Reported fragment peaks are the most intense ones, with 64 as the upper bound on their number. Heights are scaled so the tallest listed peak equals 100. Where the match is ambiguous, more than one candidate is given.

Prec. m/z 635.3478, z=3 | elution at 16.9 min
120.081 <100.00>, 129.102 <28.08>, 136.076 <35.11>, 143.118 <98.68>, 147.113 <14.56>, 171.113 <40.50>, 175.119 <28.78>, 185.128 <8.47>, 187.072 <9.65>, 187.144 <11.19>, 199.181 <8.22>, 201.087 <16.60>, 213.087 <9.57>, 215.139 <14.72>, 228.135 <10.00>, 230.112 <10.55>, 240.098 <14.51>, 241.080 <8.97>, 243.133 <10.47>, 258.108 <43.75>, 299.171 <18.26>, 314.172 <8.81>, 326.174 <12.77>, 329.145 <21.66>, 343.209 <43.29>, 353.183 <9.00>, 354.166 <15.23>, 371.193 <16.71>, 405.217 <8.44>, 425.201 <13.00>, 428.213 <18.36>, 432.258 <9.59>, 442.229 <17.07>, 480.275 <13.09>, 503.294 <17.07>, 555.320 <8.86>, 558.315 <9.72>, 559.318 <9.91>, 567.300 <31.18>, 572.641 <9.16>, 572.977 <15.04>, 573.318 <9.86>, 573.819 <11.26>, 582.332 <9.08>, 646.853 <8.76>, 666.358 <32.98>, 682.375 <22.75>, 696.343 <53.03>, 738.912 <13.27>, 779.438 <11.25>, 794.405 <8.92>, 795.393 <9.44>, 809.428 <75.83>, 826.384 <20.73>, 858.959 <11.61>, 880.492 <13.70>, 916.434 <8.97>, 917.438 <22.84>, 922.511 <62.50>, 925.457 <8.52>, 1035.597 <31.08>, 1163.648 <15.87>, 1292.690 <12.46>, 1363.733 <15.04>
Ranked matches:
#1 AVQEIAEQLLLESHPAR (confidence 0.99)
Modifications: none
Molecular formula: C83H138N24O27
Precursor error: +2.8 ppm
Matched intensity: 61%
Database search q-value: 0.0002
Observed mass: 1903.022 Da
Peak identities:
120.081 <100.00> <?>, 129.102 <28.08> <?>, 136.076 <35.11> <?>, 143.118 <98.68> <a2>, 147.113 <14.56> <?>, 171.113 <40.50> <b2>, 175.119 <28.78> <y1>, 185.128 <8.47> <int(IA)>, 187.072 <9.65> <?>, 187.144 <11.19> <?>, 199.181 <8.22> <?>, 201.087 <16.60> <int(AE)>, 213.087 <9.57> <?>, 215.139 <14.72> <int(EI-CO)>, 228.135 <10.00> <int(VQ)>, 230.112 <10.55> <int(QE-CO)>, 240.098 <14.51> <int(QE-H2O)>, 241.080 <8.97> <?>, 243.133 <10.47> <int(EI)>, 258.108 <43.75> <int(QE)>, 299.171 <18.26> <b3>, 314.172 <8.81> <int(EIA)>, 326.174 <12.77> <?>, 329.145 <21.66> <int(AEQ)>, 343.209 <43.29> <y3>, 353.183 <9.00> <int(QEI-H2O)>, 354.166 <15.23> <?>, 371.193 <16.71> <int(QEI)>, 405.217 <8.44> <y7^2>, 425.201 <13.00> <?>, 428.213 <18.36> <b4>, 432.258 <9.59> <?>, 442.229 <17.07> <int(QEIA)>, 480.275 <13.09> <?>, 503.294 <17.07> <?>, 555.320 <8.86> <?>, 558.315 <9.72> <?>, 559.318 <9.91> <?>, 567.300 <31.18> <y5>, 572.641 <9.16> <?>, 572.977 <15.04> <?>, 573.318 <9.86> <?>, 573.819 <11.26> <y10-NH3^2>, 582.332 <9.08> <y10^2>, 646.853 <8.76> <y11^2>, 666.358 <32.98> <?>, 682.375 <22.75> <y12^2>, 696.343 <53.03> <y6>, 738.912 <13.27> <y13^2>, 779.438 <11.25> <?>, 794.405 <8.92> <?>, 795.393 <9.44> <?>, 809.428 <75.83> <y7>, 826.384 <20.73> <?>, 858.959 <11.61> <?>, 880.492 <13.70> <?>, 916.434 <8.97> <?>, 917.438 <22.84> <?>, 922.511 <62.50> <y8>, 925.457 <8.52> <?>, 1035.597 <31.08> <y9>, 1163.648 <15.87> <y10>, 1292.690 <12.46> <y11>, 1363.733 <15.04> <y12>
Probable second peptide in the scan: STATINNIKPGADYTITLYAVTGR, charge 4, m/z 635.84; its peaks: y4 432.258, y5 503.294, y6 666.358, y7 779.438, y8 880.492

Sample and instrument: Conditions of this sample: strain: H9c2. Cleavage enzyme: trypsin. Dissociation method: HCD.